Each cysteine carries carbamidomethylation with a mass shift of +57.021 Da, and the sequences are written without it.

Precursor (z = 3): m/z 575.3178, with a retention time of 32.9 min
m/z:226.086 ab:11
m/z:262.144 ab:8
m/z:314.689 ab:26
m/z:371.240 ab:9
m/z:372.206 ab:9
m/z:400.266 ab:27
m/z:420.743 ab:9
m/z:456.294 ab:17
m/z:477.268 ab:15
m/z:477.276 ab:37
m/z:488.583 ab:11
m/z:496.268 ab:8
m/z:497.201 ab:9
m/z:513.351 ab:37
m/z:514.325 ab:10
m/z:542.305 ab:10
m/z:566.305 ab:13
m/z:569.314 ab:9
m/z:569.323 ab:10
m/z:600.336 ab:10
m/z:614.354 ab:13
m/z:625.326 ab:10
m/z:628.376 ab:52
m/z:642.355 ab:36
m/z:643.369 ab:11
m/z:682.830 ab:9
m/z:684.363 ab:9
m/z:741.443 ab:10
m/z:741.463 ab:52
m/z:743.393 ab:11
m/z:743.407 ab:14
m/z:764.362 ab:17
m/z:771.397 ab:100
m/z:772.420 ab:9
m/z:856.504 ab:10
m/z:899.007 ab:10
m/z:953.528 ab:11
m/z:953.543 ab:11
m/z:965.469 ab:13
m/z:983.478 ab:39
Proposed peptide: TRVVGEEPDLDLKPR, probability 0.99
Mass error: +3.0 ppm
Protein: Transcription factor S (NEF87_001564, A0ABY6HP41)
Species: Candidatus Lokiarchaeum
Measured neutral mass: 1722.932 Da
Stretches of unproven order: T1-V3, G5-E6, K13-R15
Assignments: 314.689: y5^2 | 371.240: y6^2 | 400.266: y3 | 456.294: b4 | 477.276: y8^2 | 513.351: y4 | 569.314: precursor-H2O^3 | 625.326: b6-NH3 | 628.376: y5 | 642.355: b6 | 684.363: y12^2 | 741.463: y6 | 743.407: a7 | 771.397: b7 | 856.504: y7 | 953.543: y8 | 965.469: b9-H2O | 983.478: b9

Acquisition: organism=Candidatus Lokiarchaeum ossiferum. Sample conditions: material: formaldehyde-crosslinked cell lysate; treatment: anti-Lokiactin antibody pull-down; extract: immunoprecipitation, on-bead digest. For digestion, trypsin was used. The instrument used was timsTOF HT.